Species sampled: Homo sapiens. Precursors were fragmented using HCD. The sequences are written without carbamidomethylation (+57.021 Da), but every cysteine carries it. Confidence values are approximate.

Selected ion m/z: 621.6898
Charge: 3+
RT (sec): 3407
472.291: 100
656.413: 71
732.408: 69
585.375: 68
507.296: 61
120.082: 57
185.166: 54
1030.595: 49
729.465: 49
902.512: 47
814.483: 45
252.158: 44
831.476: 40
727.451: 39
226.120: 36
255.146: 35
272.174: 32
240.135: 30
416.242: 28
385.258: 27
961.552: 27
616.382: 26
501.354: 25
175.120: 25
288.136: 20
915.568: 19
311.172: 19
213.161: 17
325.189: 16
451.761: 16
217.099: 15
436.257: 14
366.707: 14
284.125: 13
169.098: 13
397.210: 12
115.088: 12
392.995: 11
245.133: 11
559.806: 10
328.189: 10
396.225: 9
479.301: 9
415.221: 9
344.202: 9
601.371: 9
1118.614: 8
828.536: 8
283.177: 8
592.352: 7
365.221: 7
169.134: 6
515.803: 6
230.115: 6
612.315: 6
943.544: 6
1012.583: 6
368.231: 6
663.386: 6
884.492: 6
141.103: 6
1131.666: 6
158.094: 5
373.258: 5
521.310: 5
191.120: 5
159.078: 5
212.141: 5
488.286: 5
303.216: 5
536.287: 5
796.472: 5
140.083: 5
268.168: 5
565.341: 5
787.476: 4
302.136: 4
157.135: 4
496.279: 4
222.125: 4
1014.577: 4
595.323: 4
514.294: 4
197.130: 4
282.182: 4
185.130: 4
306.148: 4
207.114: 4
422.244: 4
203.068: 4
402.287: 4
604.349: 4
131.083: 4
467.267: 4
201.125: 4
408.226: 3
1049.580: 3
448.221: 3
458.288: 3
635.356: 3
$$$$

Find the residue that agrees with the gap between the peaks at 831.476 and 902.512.
A residue mass of 71.037, that of alanine (A), matches the observed gap of 71.036.

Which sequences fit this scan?
APAAPVPQVAFSAALSLPR
Reliability: almost certain

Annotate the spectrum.
y1 175.12 | y2 272.17 | y3 385.26 | y4 472.29 | y5 585.38 | y6 656.41 | y7 727.45 | y8 814.48 | y9 961.55 | y11 1131.67 | b2 169.10 | b3 240.14 | b4 311.17 | b5 408.23 | b6 507.30 | b7 604.35 | b8 732.41 | b9 831.48 | b10 902.51 | b11 1049.58 | y1-NH3 158.09 | y2-NH3 255.15 | y3-NH3 368.23 | y8-H2O 796.47 | y9-H2O 943.54 | y10-H2O 1014.58 | b3-H2O 222.13 | b12-H2O 1118.61 | a2 141.10 | a3 212.14 | a4 283.18 | a6 479.30 | int SA-CO 131.08 | int AL-CO 157.14 | int SA 159.08 | int PV-CO 169.13 | int AL 185.13 | int PV 197.13 | int LS 201.13 | int PQ 226.12 | int SAA 230.12 | int APV 268.17 | int AFS-H2O 288.14 | int AFS 306.15 | int VPQ 325.19 | int APVP 365.22 | int PQVA 396.23 | int PVPQ 422.24 | int PAAPV 436.26 | int PVPQV 521.31 | int PVPQVA 592.35 | imm F 120.08

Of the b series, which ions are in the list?
b2, b3, b4, b5, b6, b7, b8, b9, b10 and b11.

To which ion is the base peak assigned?
You are looking at y4 at m/z 472.291, which corresponds to the last 4 residues (SLPR), charge 1+.